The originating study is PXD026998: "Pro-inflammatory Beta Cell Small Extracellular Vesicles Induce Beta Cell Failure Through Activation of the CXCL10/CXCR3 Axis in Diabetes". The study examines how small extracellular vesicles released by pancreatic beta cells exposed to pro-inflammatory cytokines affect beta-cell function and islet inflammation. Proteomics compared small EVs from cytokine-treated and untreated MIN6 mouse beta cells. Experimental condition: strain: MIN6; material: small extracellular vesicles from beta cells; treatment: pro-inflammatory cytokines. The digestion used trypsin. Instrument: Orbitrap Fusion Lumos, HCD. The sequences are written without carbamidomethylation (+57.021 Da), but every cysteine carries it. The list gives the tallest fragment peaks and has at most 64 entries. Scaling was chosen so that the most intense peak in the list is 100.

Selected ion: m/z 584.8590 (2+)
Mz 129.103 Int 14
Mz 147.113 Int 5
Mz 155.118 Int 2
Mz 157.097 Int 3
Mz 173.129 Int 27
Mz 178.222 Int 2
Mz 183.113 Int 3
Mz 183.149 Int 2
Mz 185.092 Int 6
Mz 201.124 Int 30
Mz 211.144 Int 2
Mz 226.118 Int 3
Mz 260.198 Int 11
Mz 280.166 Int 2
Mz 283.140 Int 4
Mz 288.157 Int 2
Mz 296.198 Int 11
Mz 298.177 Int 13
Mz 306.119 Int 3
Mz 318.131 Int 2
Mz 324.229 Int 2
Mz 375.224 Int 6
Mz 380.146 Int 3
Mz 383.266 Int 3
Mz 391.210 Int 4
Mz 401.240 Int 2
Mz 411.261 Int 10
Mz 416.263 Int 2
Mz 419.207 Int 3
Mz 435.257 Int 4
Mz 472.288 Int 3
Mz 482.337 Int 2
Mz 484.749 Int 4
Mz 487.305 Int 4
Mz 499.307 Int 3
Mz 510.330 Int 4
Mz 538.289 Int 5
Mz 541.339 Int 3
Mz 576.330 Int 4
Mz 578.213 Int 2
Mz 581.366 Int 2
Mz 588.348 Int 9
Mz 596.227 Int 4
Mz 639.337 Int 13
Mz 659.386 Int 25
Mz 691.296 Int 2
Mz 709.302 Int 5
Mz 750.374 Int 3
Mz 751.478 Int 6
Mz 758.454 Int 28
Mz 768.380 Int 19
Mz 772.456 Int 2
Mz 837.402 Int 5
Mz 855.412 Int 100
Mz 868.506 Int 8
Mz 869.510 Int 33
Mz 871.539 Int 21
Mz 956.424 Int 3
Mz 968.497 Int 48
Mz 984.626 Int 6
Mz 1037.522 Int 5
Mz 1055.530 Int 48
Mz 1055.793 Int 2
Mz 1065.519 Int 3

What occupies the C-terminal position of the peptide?
R, arginine.

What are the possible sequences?
SPILVATAVAAR
Confidence in the match: 0.99

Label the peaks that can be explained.
157.097 -> a2 | 185.092 -> b2 | 280.166 -> b3-H2O | 298.177 -> b3 | 324.229 -> PIL internal | 383.266 -> a4 | 411.261 -> b4 | 416.263 -> y4 | 482.337 -> a5 | 487.305 -> y5 | 510.330 -> b5 | 541.339 -> y11^2 | 581.366 -> b6 | 588.348 -> y6 | 659.386 -> y7 | 758.454 -> y8 | 871.539 -> y9 | 984.626 -> y10
Likely also present: LSISETYDLK, charge 2, m/z 584.81; its peaks: 147.113 -> y1 | 201.124 -> b2 | 260.198 -> y2 | 375.224 -> y3 | 401.240 -> b4 | 538.289 -> y4 | 639.337 -> y5 | 768.380 -> y6 | 855.412 -> y7 | 968.497 -> y8 | 1055.530 -> y9